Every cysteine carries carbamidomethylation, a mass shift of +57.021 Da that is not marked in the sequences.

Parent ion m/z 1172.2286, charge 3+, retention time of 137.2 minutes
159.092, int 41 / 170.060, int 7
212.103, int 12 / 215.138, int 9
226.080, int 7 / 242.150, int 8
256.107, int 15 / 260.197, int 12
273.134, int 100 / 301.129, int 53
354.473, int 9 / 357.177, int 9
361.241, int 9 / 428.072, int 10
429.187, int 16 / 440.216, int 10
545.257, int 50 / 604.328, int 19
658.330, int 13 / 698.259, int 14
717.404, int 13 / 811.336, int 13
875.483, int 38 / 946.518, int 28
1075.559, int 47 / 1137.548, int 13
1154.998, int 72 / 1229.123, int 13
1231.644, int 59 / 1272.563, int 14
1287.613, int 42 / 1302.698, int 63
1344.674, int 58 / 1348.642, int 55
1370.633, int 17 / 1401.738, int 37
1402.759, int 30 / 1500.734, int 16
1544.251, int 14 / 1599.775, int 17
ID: NWQDNGLLTQSGFDYDKMVAGVEASALNETLK (90%)
Molecular formula: C153H236N40O53S
Bond coverage: 13 of 31
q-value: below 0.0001
From protein: Mucin-associated surface protein (SPO1855, Q5LSB3)
Protein's organism: Ruegeria pomeroyi
Measured neutral mass: 3513.664 Da
Peak labels: immonium W 159.09, int(LT) 215.14, y2 260.20, a2 273.13, b2 301.13, int(LNE) 357.18, y3 361.24, b3 429.19, y5 604.33, b6-NH3 698.26, y6 717.40, b7-NH3 811.34, y8 875.48, y9 946.52, y10 1075.56, y12 1231.64, y24²⁺ 1287.61, y13 1302.70, y14 1401.74

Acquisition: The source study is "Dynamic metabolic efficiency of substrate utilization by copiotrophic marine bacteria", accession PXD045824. Species in the dataset: Alteromonas macleodii and Ruegeria pomeroyi DSS-3. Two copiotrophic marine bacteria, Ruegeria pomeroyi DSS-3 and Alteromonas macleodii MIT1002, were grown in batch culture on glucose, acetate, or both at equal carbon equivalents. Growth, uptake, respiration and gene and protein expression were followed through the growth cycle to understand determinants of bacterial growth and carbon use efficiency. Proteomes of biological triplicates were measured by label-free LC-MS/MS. The sample: strain: DSS-3; material: cells; medium: acetate. The digesting enzyme was trypsin. The mass spectrometer was Orbitrap Fusion.